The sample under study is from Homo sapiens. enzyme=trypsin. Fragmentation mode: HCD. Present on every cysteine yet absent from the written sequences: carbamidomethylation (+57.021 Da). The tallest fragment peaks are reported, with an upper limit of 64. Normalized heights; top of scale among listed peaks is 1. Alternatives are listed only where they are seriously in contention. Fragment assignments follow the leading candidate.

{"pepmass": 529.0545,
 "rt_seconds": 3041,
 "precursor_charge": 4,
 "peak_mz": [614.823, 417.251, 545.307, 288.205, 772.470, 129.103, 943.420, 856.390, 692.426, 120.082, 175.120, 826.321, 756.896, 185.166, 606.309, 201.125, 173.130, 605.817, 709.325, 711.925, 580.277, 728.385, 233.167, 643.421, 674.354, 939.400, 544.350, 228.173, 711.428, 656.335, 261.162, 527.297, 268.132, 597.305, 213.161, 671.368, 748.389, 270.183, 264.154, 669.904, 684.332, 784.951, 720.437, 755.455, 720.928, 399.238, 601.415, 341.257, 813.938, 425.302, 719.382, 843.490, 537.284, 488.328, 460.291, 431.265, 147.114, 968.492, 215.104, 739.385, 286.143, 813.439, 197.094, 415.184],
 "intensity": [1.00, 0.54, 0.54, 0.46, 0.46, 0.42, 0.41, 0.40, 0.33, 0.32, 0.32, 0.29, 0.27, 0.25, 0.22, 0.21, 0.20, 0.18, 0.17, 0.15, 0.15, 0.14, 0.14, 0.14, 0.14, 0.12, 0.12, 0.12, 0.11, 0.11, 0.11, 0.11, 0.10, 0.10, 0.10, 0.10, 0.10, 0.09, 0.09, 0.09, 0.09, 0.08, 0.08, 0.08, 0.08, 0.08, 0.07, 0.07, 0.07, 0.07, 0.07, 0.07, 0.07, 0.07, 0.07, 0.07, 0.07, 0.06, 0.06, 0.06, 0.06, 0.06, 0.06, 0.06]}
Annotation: {"y1": 175.120, "y2": 288.205, "y3": 417.251, "y4": 545.307, "y5": 674.354, "y10++": 614.823, "y11++": 671.368, "y12++": 728.385, "y13++": 756.896, "y14++": 813.439, "b2": 228.173, "b3": 341.257, "b4": 488.328, "b5": 601.415, "b7": 772.470, "b12++": 669.904, "b13++": 720.437, "b14++": 784.951, "y3-H2O": 399.238, "y4-H2O": 527.297, "y4-H2O++": 264.154, "y5-H2O": 656.335, "y10-H2O++": 605.817, "y10-NH3++": 606.309, "y12-H2O++": 719.382, "y13-NH3++": 748.389, "b7-NH3": 755.455, "b13-H2O++": 711.428, "b13-NH3++": 711.925, "internal LF-CO": 233.167, "internal LF": 261.162, "internal PREATE": 684.332, "Imm-F": 120.082, "y14++ 13C": 813.938}
Proposed peptide: VKLFIGNLPREATEQEIR [99%]
Molecular formula: C94H157N27O28
Error: +9.3 ppm
Intensity explained: 60%
Bond coverage: 13 of 17
Measured neutral mass: 2112.189 Da